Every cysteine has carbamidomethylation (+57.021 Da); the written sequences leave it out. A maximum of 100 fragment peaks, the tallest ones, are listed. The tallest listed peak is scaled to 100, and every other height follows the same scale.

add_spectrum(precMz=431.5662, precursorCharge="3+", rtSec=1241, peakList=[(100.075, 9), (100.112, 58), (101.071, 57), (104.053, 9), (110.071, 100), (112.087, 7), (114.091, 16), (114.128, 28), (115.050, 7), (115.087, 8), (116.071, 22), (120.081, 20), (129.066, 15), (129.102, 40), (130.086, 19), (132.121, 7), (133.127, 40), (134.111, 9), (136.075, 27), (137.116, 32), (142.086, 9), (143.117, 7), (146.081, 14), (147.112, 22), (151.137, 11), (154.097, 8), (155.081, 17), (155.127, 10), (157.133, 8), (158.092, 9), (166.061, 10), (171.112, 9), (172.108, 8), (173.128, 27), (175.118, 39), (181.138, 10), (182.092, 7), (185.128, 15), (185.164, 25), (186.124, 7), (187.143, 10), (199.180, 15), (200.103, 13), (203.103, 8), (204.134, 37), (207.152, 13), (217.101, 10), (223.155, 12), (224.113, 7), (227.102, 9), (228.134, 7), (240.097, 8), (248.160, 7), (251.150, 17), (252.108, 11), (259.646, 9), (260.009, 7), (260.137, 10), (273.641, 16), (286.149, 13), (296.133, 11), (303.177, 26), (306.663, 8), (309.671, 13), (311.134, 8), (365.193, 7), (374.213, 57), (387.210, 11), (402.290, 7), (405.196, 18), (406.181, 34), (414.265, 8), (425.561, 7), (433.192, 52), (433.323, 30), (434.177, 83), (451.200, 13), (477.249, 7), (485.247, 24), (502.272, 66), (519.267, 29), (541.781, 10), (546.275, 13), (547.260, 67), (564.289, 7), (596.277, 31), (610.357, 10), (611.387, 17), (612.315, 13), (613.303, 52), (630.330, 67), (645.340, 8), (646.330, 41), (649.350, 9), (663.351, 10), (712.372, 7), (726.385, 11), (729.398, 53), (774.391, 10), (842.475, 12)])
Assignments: 175.118 = y1+ +R, 303.177 = y2+ +Q, 374.213 = y3+ +A, 502.272 = y4+ +Q, 630.330 = y5+ +Q, 729.398 = y6+ +V, 842.475 = y7+ +I, 200.103 = b2+ +QA, 451.200 = b4+ +NH, 564.289 = b5+ +I, 663.351 = b6+ +V, 158.092 = y1-NH3+, 485.247 = y4-NH3+, 613.303 = y5-NH3+, 712.372 = y6-NH3+, 182.092 = b2-H2O+, 296.133 = b3-H2O+, 433.192 = b4-H2O+, 434.177 = b4-NH3+, 217.101 = b4-H2O++, 546.275 = b5-H2O+, 547.260 = b5-NH3+, 273.641 = b5-H2O++, 645.340 = b6-H2O+, 646.330 = b6-NH3+, 774.391 = b7-NH3+, 387.210 = b7-H2O++, 101.071 = a1+, 172.108 = a2+, 286.149 = a3+, 425.561 = prec-H2O+++, 223.155 = int HI-CO, 224.113 = int NH-CO, 228.134 = int VQ, 251.150 = int HI, 252.108 = int NH, 365.193 = int NHI, 110.071 = imm H, 112.087 = imm R-NH3
Best hit: QANHIVQQAQR
P(correct): 0.99
Elemental formula: C53H89N21O17; Theoretical neutral mass: 1291.6745 Da; Protein: Pleckstrin homology-like domain family B member 2 (PHLDB2, Q86SQ0); Position in protein: 771-781; Observed mass: 1291.677 Da; Order not fixed by the main ion series: Q1-A2, N3-H4

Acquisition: Sample organism: Homo sapiens. Enzyme: trypsin. Fragmentation type: HCD.